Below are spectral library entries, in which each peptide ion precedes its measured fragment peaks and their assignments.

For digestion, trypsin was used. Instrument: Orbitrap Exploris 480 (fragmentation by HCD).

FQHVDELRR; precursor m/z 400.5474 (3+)
[110.071,50] "Imm-H"; [112.087,6] "Imm-R-NH3"; [115.050,6]; [120.081,100] "Imm-F";
[129.066,3]; [129.102,19]; [130.086,5]; [136.076,8];
[141.066,3]; [143.118,7]; [147.113,6]; [157.108,3] "y1-H2O";
[158.092,5] "y1-NH3"; [165.102,22]; [173.128,5]; [175.119,54] "y1";
[199.180,5]; [201.124,5]; [209.140,15] "int. HV-CO"; [221.103,5];
[222.656,19] "y3++"; [227.176,3]; [237.135,9] "int. HV"; [242.081,3];
[249.099,12]; [254.149,3]; [259.108,5] "b2-NH3"; [271.177,4];
[276.135,3] "b2"; [285.135,3]; [287.177,14] "y4++"; [288.202,4];
[308.839,12] "y7+++"; [326.183,4]; [344.690,7] "y5++"; [345.522,8];
[345.851,9]; [352.161,3] "int. HVD"; [358.182,7]; [384.260,5];
[388.868,7]; [391.233,10]; [394.225,20] "y6++"; [430.277,3];
[454.242,7] "y7-NH3++"; [462.754,40] "y7++"; [463.193,3]; [475.776,3];
[507.773,4]; [509.761,3]; [514.301,5]; [517.778,6] "y8-H2O++";
[518.271,17] "y8-NH3++"; [526.783,6] "y8++"; [529.345,5]; [573.347,6] "y4";
[578.297,6]; [651.358,4]; [661.366,3]; [671.346,11] "y5-NH3";
[688.373,6] "y5"; [715.353,4]; [770.417,6] "y6-NH3"; [787.445,3] "y6"
Conf.: very high

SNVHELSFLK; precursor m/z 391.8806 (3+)
[110.071,65] "Imm-H"; [115.050,31]; [120.081,69] "Imm-F"; [129.102,74] "y1-H2O";
[130.086,65] "y1-NH3"; [147.113,100] "y1"; [157.061,39]; [166.061,17];
[167.045,8]; [174.088,7] "a2"; [185.056,13] "b2-NH3"; [186.124,26];
[202.082,22] "b2"; [207.113,16] "int. SF-CO"; [209.140,7] "int. VH-CO"; [220.108,14];
[233.165,10]; [235.108,19] "int. SF"; [237.135,28] "int. VH"; [242.186,9] "y2-H2O";
[260.197,49] "y2"; [267.109,20] "int. HE"; [289.129,7]; [306.156,12];
[317.124,23]; [318.161,16]; [334.150,9]; [351.177,7] "int. NVH";
[366.177,12] "int. VHE"; [407.266,25] "y3"; [421.182,13] "b4-NH3"; [437.245,67] "y7++";
[438.209,7] "b4"; [442.238,10]; [446.167,6]; [459.226,7];
[463.193,9]; [480.220,11] "int. NVHE"; [486.779,15] "y8++"; [491.772,15];
[494.297,44] "y4"; [526.776,12]; [532.216,8]; [535.288,11] "y9-NH3++";
[543.800,6] "y9++"; [548.280,7]; [550.226,22] "b5-NH3"; [567.251,9] "b5";
[576.277,8]; [593.303,6]; [596.282,11]; [607.381,28] "y5";
[614.292,10]; [628.272,7]; [645.297,9]; [663.310,10] "b6-NH3";
[680.336,8] "b6"; [695.349,6]; [718.413,9] "y6-H2O"; [727.377,11];
[736.424,52] "y6"; [746.408,6]; [775.340,7]; [873.481,21] "y7"
Conf.: very high

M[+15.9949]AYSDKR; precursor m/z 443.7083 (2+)
[110.071,100]; [112.087,10] "Imm-R-NH3"; [115.087,4]; [127.087,7];
[129.066,7]; [129.102,56]; [130.086,18]; [136.076,19] "Imm-Y";
[138.066,6]; [147.113,20]; [155.093,4]; [156.077,5];
[157.108,6] "y1-H2O"; [175.119,31] "y1"; [186.124,8]; [189.087,6];
[191.085,19] "a2"; [195.088,4]; [207.087,11]; [213.088,4];
[219.080,9] "b2"; [224.115,4]; [226.119,6]; [234.145,11];
[235.083,17]; [239.114,6]; [240.098,4]; [252.109,27];
[252.898,4]; [294.168,4]; [303.180,4]; [303.214,39] "y2";
[334.672,7] "y5++"; [343.233,5]; [356.175,6]; [359.029,8];
[362.686,4]; [371.199,6]; [375.722,4]; [380.204,13];
[382.143,5] "b3"; [389.181,4]; [401.177,7]; [403.195,5];
[411.708,17] "prec-CH4SO++"; [426.211,5]; [426.734,8]; [434.748,9];
[435.740,10]; [499.335,4]; [505.272,14] "y4"; [531.287,7];
[586.331,8]; [622.339,6]; [629.399,10]; [636.296,10];
[636.394,24]; [650.327,5] "y5-H2O"; [668.336,21] "y5"; [672.316,6];
[733.411,5]; [739.374,7] "y6"; [749.358,14]; [750.435,32]
Conf.: very high